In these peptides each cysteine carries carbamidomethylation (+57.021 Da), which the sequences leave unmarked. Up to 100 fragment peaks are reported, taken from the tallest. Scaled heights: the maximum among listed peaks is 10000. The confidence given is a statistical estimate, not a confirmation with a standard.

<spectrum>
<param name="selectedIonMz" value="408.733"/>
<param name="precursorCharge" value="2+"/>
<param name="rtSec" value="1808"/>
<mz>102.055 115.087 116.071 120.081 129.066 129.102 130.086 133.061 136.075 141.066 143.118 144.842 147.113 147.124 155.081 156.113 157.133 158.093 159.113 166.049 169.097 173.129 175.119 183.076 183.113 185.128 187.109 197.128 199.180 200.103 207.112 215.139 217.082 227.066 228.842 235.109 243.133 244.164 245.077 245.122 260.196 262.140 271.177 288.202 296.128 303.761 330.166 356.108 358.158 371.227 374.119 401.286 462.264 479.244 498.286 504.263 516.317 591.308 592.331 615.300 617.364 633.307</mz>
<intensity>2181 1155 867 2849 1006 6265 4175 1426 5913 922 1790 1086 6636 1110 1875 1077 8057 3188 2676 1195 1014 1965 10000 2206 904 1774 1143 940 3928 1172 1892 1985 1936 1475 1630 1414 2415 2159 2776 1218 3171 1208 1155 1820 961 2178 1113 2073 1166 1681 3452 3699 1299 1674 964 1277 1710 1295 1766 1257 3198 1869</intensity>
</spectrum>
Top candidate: AQTDLLR
Confidence in the match: 0.98
Lower-ranked matches: none
PTMs: none | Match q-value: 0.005 | Stretches of unproven order: A1-Q2
Peak identities: 158.093 is y1-NH3 | 175.119 is y1 | 183.076 is b2-NH3 | 200.103 is b2 | 271.177 is y2-NH3 | 288.202 is y2 | 330.166 is TDL internal | 401.286 is y3 | 516.317 is y4 | 617.364 is y5

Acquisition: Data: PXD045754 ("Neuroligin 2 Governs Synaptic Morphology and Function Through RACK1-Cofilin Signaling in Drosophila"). The sample was obtained from Drosophila melanogaster. The sample: extract: affinity pull-down. Proteins were cut into peptides with trypsin. The fragmentation method was HCD, and the measurements were made on Q Exactive.